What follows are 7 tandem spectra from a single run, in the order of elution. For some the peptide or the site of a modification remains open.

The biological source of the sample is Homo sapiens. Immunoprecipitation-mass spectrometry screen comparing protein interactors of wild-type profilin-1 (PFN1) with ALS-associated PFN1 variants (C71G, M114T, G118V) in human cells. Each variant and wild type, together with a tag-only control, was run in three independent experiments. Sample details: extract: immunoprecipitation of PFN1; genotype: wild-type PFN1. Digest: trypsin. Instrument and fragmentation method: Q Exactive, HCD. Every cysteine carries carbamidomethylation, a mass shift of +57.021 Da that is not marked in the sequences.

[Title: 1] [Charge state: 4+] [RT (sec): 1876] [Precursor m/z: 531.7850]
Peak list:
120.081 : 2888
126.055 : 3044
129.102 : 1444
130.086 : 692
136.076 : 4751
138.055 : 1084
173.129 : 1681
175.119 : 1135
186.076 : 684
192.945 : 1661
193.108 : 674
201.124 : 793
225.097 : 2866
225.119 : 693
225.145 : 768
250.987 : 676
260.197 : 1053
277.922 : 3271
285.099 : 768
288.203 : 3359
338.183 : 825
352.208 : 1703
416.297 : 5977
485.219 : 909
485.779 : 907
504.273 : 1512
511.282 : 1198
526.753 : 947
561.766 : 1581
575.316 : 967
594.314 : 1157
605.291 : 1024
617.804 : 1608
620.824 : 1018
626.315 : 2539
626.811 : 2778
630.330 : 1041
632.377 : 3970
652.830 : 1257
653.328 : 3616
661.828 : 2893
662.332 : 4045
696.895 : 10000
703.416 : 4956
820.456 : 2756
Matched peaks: 416.30 is y3+; 632.38 is y5+; 703.42 is y6+; 352.21 is y6++; 820.46 is y15++; 201.12 is b2+; 338.18 is b3+; 485.22 is b4+; 626.32 is b11++; 661.83 is b12++; 129.10 is y1-H2O+; 130.09 is y1-NH3+; 617.80 is b11-NH3++; 652.83 is b12-H2O++; 653.33 is b12-NH3++; 173.13 is a2+; 626.81 is b11++ iso1; 662.33 is b12++ iso1
Best candidate: ISHM(+15.99)PSRPELSAVATDLRK
Conf.: high, 90%
Calculated mass: 2123.1157 Da
Mass error: -2.3 ppm
Intensity explained: 47%
Bonds covered: 8 of 18
Protein's organism: Homo sapiens
Order not fixed by the main ion series: I1-S2, P5-S11, T15-D16, L17-K19

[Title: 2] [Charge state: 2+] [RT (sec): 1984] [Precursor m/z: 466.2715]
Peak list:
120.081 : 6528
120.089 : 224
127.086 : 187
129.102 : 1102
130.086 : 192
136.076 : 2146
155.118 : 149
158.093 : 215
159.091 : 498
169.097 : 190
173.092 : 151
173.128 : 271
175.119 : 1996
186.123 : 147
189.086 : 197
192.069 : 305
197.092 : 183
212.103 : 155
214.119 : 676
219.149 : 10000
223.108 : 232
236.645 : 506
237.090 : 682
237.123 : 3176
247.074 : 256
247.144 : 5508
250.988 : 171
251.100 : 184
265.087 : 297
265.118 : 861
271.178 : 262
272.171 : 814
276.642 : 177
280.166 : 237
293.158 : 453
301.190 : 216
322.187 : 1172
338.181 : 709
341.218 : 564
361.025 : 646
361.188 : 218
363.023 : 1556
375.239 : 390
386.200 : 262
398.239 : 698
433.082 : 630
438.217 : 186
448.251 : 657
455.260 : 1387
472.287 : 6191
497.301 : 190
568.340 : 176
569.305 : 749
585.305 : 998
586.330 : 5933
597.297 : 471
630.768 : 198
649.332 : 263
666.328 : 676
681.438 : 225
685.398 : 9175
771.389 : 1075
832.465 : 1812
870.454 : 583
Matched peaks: 175.12 is y1+; 472.29 is y4+; 236.65 is y4++; 586.33 is y5+; 685.40 is y6+; 832.47 is y7+; 247.14 is b2+; 158.09 is y1-NH3+; 271.18 is y2-NH3+; 455.26 is y4-NH3+; 569.31 is y5-NH3+; 219.15 is a2+; 186.12 is VN-CO internal; 212.10 is NP internal; 214.12 is VN internal; 361.19 is FVN internal; 120.08 is imm. F
Best candidate: VFVNPSLR
Conf.: very high, 99%
Calculated mass: 930.5287 Da
Mass error: -0.3 ppm
Intensity explained: 67%
Bonds covered: 5 of 7
Protein's organism: Homo sapiens
Order not fixed by the main ion series: P5-L7

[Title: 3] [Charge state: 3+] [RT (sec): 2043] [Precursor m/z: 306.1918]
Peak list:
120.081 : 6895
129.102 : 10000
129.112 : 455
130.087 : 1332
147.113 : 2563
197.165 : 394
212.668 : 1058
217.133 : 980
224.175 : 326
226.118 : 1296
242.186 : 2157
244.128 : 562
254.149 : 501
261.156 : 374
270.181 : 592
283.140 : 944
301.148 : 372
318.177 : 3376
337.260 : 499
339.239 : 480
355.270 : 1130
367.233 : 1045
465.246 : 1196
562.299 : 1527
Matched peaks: 147.11 is y1+; 261.16 is y2+; 318.18 is y3+; 465.25 is y4+; 562.30 is y5+; 242.19 is b2+; 355.27 is b3+; 129.10 is y1-H2O+; 130.09 is y1-NH3+; 244.13 is y2-NH3+; 301.15 is y3-NH3+; 224.18 is b2-H2O+; 337.26 is b3-H2O+; 339.24 is KIP internal; 120.08 is imm. F
Best candidate: LKIPFGNK
Conf.: very high, 98%
Calculated mass: 915.5542 Da
Mass error: -0.7 ppm
Intensity explained: 82%
Bonds covered: 6 of 7
Protein's organism: Homo sapiens
Order not fixed by the main ion series: L1-K2

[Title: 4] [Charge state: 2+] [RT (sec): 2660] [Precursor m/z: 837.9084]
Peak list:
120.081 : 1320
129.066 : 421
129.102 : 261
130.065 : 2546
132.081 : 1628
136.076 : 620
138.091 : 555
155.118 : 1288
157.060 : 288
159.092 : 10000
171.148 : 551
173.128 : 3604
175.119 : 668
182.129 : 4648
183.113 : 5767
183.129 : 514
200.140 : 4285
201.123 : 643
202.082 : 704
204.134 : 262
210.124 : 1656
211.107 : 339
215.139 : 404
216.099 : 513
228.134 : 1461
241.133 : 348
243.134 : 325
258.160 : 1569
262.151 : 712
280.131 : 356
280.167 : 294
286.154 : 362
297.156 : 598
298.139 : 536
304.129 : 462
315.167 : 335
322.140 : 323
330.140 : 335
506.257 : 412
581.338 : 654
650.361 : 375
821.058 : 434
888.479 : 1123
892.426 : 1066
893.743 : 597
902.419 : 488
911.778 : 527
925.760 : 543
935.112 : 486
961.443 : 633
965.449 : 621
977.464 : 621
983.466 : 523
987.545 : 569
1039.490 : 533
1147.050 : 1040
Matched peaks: -
Best candidate: no reliable match

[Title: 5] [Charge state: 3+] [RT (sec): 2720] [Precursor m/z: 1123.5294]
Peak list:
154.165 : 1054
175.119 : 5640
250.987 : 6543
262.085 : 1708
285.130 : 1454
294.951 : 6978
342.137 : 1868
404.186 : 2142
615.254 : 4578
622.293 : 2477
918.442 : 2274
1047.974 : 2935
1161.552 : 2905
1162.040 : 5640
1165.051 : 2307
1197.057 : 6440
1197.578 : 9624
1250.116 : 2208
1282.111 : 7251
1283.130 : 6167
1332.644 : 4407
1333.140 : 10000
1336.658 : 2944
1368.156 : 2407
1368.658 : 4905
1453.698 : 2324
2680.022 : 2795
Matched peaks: -
Best candidate: no reliable match

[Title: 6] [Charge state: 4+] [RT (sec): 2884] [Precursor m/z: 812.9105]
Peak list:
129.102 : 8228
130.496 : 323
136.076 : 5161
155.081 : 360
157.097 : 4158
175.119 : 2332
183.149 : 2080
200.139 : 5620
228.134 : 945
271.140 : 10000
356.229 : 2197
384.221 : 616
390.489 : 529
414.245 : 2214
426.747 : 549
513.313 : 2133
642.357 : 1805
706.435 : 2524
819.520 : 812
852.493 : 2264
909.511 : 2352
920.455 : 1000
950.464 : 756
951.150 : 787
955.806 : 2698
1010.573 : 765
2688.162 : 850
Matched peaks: -
Best candidate: no reliable match

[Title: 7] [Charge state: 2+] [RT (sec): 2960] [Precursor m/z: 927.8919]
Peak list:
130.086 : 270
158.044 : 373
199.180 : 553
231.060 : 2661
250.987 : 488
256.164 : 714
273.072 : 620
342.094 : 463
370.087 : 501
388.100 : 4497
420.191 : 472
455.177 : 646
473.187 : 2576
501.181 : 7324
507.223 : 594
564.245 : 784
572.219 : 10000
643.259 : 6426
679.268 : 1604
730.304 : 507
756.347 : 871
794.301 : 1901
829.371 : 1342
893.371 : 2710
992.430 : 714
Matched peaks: -
Best candidate: not identified